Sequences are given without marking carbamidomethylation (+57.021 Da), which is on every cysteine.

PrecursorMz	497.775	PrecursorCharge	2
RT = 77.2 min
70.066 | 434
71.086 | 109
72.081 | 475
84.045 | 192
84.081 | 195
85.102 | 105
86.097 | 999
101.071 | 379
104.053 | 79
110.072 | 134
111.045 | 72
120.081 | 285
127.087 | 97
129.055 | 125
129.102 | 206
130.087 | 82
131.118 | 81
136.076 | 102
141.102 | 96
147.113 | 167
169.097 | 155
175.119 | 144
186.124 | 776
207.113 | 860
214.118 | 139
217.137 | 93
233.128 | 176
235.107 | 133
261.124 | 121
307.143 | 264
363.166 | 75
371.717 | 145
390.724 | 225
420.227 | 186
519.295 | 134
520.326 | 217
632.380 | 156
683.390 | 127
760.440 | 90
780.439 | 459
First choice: SFQLVICK
Estimated confidence: 99%
Elemental formula: C45H75N11O12S
Neutral mass: 993.535 Da
Order taken from the database: S1-F2
Identified fragments:
72.081 → imm V
84.045 → imm Q-NH3
84.081 → imm K-NH3
86.097 → imm L/I
101.071 → imm Q
120.081 → imm F
129.102 → y1-H2O
130.087 → y1-NH3
147.113 → y1
207.113 → a2
235.107 → b2
307.143 → y2
363.166 → b3
420.227 → y3
519.295 → y4
632.380 → y5
760.440 → y6

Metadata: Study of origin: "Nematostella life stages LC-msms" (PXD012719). The sample derives from Nematostella vectensis. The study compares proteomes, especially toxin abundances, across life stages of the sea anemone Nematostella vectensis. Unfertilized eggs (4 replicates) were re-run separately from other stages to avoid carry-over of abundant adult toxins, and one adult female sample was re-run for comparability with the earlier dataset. Protein cleavage by trypsin. MS instrument: Q Exactive | fragmentation: HCD.